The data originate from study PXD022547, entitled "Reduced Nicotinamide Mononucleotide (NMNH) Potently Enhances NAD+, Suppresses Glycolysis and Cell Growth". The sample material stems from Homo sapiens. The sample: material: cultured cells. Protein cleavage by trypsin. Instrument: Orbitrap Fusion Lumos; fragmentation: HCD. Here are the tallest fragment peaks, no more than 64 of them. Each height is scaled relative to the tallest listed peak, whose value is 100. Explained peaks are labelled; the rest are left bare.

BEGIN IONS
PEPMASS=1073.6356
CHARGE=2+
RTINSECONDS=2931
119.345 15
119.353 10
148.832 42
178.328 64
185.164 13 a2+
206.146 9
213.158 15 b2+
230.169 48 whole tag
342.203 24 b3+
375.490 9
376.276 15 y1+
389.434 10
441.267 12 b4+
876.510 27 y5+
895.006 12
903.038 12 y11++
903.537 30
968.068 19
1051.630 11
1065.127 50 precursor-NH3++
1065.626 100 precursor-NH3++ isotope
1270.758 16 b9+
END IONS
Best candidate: IVEVLLMK(tmt)DRETNK(tmt) (confidence 90%)
Modifications: a TMT 6/10/11-plex tag on K8 and a TMT 6/10/11-plex tag on K14
Calculated mass: 2145.2597 Da
Cleavages seen: 5 of 13
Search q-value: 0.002
Order not fixed by the main ion series: I1-V2, L5-D9, R10-N13